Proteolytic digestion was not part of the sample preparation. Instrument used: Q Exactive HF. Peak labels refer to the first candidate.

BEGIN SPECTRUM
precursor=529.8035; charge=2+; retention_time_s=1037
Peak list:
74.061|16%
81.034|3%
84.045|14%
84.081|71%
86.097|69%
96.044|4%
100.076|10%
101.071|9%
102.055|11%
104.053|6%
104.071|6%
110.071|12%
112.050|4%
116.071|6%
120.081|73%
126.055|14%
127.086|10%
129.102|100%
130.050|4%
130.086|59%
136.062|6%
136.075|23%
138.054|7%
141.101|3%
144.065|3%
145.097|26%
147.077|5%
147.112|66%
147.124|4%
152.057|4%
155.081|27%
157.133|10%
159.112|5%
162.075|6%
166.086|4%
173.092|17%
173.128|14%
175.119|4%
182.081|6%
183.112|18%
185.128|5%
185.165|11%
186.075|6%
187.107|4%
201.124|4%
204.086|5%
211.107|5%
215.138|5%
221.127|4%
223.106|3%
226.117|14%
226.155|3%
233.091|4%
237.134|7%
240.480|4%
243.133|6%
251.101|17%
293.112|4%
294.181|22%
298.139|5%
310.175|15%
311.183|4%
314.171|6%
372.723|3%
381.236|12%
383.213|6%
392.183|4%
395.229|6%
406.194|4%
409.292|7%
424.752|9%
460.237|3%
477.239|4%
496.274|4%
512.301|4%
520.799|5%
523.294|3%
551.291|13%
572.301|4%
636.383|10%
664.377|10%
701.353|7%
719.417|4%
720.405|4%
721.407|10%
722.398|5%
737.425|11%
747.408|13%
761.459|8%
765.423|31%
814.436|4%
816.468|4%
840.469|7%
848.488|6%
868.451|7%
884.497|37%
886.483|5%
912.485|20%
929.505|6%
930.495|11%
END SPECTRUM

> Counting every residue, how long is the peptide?
Residues: 9.

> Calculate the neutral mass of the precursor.
Taking the proton mass 1.00728 off the m/z and then multiplying by 2 gives 1057.592 Da.

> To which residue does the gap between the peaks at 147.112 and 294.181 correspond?
The two peaks differ by 147.069; this matches phenylalanine (F), residue mass 147.068.

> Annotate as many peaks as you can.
{"y1": 147.112, "y2": 294.181, "y3": 395.229, "y6": 761.459, "y6^2": 381.236, "y7": 848.488, "y7^2": 424.752, "b2": 211.107, "b3": 298.139, "b5": 551.291, "b6": 664.377, "b7": 765.423, "b7^2": 383.213, "b8": 912.485, "y1-18": 129.102, "y1-17": 130.086, "y6-17^2": 372.723, "b7-18": 747.408, "a1": 84.045, "a2": 183.112, "a5": 523.294, "a6": 636.383, "a7": 737.425, "a8": 884.497, "parent-18^2": 520.799, "imm(T)": 74.061, "imm(K-17)": 84.081, "imm(L/I)": 86.097, "imm(Q)": 101.071, "imm(F)": 120.081}

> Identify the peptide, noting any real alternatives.
1. (-17.03)-QVSPRITFK [99%]

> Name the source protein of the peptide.
Proton myo-inositol cotransporter (SLC2A13, Q96QE2), residues 417 to 425.

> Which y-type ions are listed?
y1, y2, y3, y6 and y7.